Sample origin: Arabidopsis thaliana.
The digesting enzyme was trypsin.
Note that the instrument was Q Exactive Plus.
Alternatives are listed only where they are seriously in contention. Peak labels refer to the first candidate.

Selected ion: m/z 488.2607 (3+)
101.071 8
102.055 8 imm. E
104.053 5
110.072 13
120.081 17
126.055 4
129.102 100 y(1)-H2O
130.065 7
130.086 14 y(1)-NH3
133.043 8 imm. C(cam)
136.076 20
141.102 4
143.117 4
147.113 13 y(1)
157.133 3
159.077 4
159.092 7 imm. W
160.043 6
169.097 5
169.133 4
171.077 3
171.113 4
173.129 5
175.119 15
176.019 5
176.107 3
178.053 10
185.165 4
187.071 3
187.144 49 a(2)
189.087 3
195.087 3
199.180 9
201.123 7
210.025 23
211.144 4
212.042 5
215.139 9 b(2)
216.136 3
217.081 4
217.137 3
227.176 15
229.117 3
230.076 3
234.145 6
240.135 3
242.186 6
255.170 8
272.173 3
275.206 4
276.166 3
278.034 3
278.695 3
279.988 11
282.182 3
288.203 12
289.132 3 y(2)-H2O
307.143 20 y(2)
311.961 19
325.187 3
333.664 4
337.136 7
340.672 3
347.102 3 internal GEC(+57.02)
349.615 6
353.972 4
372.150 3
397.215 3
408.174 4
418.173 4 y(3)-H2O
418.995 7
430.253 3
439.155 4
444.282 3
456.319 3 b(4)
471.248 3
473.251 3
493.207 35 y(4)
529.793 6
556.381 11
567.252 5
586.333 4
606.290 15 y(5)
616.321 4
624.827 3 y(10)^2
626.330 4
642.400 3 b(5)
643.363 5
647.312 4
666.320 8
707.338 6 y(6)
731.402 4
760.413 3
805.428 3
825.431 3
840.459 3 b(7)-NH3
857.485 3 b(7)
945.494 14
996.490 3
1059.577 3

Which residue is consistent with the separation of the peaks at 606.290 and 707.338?
Between the peaks lies a gap of 101.048, matching threonine (T), for which the residue mass is 101.048.

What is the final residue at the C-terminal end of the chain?
Lysine (K)

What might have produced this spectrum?
TIKLWNTLGEC(+57.02)K, 0.99
Further peaks fit a co-eluting peptide: VKEGDHIIIGQC(+57.02)RPLSK/4 at m/z 488.27, with y(2) (234.145), y(4) (444.282), b(6) (666.320), y(6) (760.413), y(8) (945.494)